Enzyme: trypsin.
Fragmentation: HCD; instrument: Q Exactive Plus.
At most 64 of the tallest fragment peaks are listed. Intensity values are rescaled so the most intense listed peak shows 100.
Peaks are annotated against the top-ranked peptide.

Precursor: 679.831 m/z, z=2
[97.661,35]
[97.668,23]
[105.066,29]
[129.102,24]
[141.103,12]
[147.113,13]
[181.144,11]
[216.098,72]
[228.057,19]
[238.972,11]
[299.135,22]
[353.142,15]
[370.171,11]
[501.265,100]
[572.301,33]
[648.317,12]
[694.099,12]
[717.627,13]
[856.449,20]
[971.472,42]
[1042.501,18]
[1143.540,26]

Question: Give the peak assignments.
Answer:
mz,ion
501.265,y5
216.098,b2
971.472,y10
572.301,y6
129.102,y1-H2O
299.135,b3-H2O
856.449,y9
1042.501,y11
147.113,y1
370.171,b4-H2O

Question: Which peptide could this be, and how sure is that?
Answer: {"SQTADGNIAPAGEK": "99%"}

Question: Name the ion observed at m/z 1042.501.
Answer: m/z 1042.501, ion y11, the last 11 residues (ADGNIAPAGEK), charge 1+.